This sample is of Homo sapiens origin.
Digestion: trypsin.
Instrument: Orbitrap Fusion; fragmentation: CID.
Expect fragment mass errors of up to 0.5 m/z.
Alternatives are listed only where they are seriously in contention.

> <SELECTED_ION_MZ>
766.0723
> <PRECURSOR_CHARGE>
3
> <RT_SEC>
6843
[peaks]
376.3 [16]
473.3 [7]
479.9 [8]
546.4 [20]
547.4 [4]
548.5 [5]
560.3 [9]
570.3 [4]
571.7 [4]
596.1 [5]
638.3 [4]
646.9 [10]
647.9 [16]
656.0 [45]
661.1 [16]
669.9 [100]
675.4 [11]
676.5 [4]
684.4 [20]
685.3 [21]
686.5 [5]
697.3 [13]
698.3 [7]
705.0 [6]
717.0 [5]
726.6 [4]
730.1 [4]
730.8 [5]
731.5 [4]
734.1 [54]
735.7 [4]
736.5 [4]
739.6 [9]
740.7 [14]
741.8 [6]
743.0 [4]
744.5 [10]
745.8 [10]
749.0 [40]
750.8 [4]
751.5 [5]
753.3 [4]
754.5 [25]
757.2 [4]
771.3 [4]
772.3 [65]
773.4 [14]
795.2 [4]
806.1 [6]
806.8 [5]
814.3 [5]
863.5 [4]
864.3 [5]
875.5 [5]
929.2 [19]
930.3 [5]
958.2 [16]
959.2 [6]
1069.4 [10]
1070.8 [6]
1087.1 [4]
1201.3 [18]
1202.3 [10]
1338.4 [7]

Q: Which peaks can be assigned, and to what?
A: b10++ (669.9), y5+ (772.3), y9++ (656.0), b4+ (685.3), y10++ (684.4), y3+ (546.4), b6+ (929.2), b9+ (1201.3), y1+ (376.3), b10-H2O++ or b10-NH3++ (661.1), y5+ isotope (773.4), y4+ (675.4), b9+ isotope (1202.3), b8-H2O+ (1069.4), y9-H2O++ (646.9), y6++ (479.9), b10+ (1338.4), b4+ isotope (686.5), b5+ (814.3), b6+ isotope (930.3), y4+ isotope (676.5), b3+ (570.3), y3+ isotope (547.4)

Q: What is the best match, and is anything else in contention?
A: [TMT6plex]-NLIDEDGTNHWPEGLK[TMT6plex] (99%)

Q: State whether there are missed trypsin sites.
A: There are none.